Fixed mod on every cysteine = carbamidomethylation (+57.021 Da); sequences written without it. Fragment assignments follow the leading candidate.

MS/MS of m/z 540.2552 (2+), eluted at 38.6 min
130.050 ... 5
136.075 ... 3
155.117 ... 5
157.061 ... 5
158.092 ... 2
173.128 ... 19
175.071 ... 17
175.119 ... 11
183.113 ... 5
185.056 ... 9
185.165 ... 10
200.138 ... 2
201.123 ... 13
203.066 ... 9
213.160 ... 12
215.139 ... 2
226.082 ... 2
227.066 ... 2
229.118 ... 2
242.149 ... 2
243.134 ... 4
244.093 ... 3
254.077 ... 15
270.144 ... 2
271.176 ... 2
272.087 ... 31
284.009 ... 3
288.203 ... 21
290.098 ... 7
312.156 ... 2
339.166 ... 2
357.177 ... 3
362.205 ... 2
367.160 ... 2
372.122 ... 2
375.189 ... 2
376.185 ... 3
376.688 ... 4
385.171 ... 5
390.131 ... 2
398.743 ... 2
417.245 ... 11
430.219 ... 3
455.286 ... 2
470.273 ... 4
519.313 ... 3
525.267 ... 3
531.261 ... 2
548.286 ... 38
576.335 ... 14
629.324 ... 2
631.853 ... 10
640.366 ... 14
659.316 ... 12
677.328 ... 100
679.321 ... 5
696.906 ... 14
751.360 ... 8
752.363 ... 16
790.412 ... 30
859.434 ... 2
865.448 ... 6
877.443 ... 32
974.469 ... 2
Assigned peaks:
ion	m/z
y1-NH3	158.092
internal-SI-CO	173.128
a2	175.071
y1	175.119
internal-SI-H2O	183.113
b2-H2O	185.056
internal-SI	201.123
b2	203.066
internal-IE-CO	215.139
internal-IE	243.134
y2-NH3	271.176
b3-H2O	272.087
y2	288.203
b3	290.098
y5²⁺	339.166
internal-EME-H2O	372.122
b4-H2O	385.171
internal-EME	390.131
y3	417.245
y7-H2O²⁺	430.219
y4-NH3	531.261
y4	548.286
y5-H2O	659.316
y5	677.328
y6	790.412
y7-H2O	859.434
y7	877.443
Best hit: DSSIEMELR
Confidence in the match: firm
PTMs: none | Calculated monoisotopic mass: 1078.4965 Da | Precursor mass error: -0.6 ppm | Intensity explained: 67% | Protein match: MAX gene-associated protein (MGA, Q8IWI9) | Organism: Homo sapiens | Residues the ladder does not order: D1-S2

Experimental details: Sample source (organism): Homo sapiens. Digestion enzyme: trypsin. Fragmentation mode: HCD.